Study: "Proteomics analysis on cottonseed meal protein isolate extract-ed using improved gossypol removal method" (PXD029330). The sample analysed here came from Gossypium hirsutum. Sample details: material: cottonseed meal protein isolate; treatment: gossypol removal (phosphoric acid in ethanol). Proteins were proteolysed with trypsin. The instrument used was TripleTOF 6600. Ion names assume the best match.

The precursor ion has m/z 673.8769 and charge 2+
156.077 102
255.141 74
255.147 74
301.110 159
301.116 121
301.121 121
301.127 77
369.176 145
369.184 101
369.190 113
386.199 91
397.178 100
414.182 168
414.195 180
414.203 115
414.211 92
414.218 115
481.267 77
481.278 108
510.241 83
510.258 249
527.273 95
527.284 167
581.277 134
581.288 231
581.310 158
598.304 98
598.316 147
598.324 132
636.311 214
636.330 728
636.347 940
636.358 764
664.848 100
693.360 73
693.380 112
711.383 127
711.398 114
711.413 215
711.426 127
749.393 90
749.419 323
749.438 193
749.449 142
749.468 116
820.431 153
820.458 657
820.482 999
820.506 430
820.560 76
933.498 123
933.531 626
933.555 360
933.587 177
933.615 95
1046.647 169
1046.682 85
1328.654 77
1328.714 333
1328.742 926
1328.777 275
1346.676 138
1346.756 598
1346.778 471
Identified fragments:
y6+ 636.35
y8+ 820.46
y9+ 933.56
b5-NH3+ 510.26
b6-NH3+ 581.29
y7+ 749.44
b4+ 414.20
y10+ 1046.65
b5+ 527.28
b6+ 598.32
b3+ 301.12
b7+ 711.40
b7-H2O+ 693.38
internal PQGVV 481.28
y1+ 156.08
b4-NH3+ 397.18
y2+ 255.15
Hits: {"QGDIIALPQGVVH": 0.99}
Modified residues: none
Elemental formula: C60H99N17O18
Mass error: +2.9 ppm
Matched intensity: 27%